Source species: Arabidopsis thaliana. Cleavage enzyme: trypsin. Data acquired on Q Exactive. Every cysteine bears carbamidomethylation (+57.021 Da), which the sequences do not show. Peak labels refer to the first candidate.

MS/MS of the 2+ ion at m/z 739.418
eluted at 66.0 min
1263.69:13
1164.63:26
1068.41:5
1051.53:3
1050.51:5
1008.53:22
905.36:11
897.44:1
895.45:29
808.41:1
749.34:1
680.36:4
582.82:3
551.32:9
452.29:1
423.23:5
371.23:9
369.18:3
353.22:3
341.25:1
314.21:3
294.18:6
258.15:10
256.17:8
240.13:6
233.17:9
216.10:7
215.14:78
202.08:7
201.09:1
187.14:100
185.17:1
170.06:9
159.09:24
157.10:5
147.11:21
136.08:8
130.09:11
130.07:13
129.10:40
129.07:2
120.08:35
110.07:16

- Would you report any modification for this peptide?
  None.

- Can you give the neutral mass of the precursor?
  It is 1476.821 Da, since (m/z − 1.00728) × 2 gives that value.

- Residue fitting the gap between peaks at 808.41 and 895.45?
  gap=87.04; residue=serine (S); residue mass=87.03

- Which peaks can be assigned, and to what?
  147.11 is y1; 423.23 is y3; 551.32 is y4; 680.36 is y5; 808.41 is y6; 895.45 is y7; 1008.53 is y8; 1164.63 is y10; 582.82 is y10++; 1263.69 is y11; 215.14 is b2; 314.21 is b3; 371.23 is b4; 129.10 is y1-H2O; 130.09 is y1-NH3; 258.15 is y2-H2O; 353.22 is b4-H2O; 452.29 is b5-H2O; 187.14 is a2; 157.10 is internal VG; 216.10 is internal SQ; 256.17 is internal VGV; 120.08 is F immonium

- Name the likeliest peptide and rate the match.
  TLVGVISQEKFEK - 0.99

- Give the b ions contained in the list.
  b2, b3 and b4.